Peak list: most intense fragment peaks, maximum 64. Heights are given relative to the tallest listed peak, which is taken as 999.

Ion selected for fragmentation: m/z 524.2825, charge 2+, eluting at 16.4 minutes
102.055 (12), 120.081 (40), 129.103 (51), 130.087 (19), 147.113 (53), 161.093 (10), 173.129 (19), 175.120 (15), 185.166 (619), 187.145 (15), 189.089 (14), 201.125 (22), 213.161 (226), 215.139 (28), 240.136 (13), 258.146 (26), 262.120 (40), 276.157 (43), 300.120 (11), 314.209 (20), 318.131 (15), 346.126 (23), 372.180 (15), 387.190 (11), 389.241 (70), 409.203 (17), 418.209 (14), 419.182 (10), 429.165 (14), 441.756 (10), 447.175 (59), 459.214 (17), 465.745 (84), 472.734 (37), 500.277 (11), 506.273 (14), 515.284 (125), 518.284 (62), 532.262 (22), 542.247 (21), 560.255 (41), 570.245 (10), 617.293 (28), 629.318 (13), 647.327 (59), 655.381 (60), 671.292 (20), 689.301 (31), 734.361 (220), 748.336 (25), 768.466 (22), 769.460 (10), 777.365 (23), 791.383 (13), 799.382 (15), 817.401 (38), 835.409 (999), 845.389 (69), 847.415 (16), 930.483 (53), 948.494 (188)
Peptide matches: {"VLTSEELEK": "confident"}
Modified residues: none | Chemical formula: C45H78N10O18 | Explained intensity: 83% | Cleavages seen: 8 of 8 | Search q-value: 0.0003 | Protein: Uncharacterized protein (C3Y92_16525, A0A4P6HRC0) | Protein positions: 50-58 | Stretches of unproven order: none
Assigned peaks:
102.055 12 immonium E
120.081 40 n/a
129.103 51 y1-H2O
130.087 19 y1-NH3
147.113 53 y1
161.093 10 int(TS-CO)
173.129 19 n/a
175.120 15 n/a
185.166 619 a2
187.145 15 int(LT-CO)
189.089 14 int(TS)
201.125 22 n/a
213.161 226 b2
215.139 28 int(LT)
240.136 13 n/a
258.146 26 y2-H2O
262.120 40 n/a
276.157 43 y2
300.120 11 int(TSE-H2O)
314.209 20 b3
318.131 15 int(TSE)
346.126 23 int(SEE)
372.180 15 int(EEL)
387.190 11 n/a
389.241 70 y3
409.203 17 y7-H2O 2+
418.209 14 y7 2+
419.182 10 n/a
429.165 14 n/a
441.756 10 n/a
447.175 59 int(TSEE)
459.214 17 int(SEEL)
465.745 84 y8-H2O 2+
472.734 37 n/a
500.277 11 y4-H2O
506.273 14 n/a
515.284 125 parent-H2O 2+
518.284 62 y4
532.262 22 n/a
542.247 21 n/a
560.255 41 n/a
570.245 10 n/a
617.293 28 n/a
629.318 13 y5-H2O
647.327 59 y5
655.381 60 n/a
671.292 20 n/a
689.301 31 n/a
734.361 220 y6
748.336 25 n/a
768.466 22 n/a
769.460 10 n/a
777.365 23 n/a
791.383 13 n/a
799.382 15 n/a
817.401 38 y7-H2O
835.409 999 y7
845.389 69 n/a
847.415 16 n/a
930.483 53 y8-H2O
948.494 188 y8

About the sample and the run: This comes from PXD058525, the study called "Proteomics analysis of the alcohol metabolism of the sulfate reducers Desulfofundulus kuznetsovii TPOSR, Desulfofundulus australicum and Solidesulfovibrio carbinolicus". Sample details: material: cells; genotype: wild type; treatment: electron donor: methanol; dose: 20 mM; medium: sulfate basal medium with cobalt and vitamin B12; time: mid-exponential phase. Enzyme used for proteolysis: trypsin. Run on Orbitrap Exploris 480, fragmented with HCD.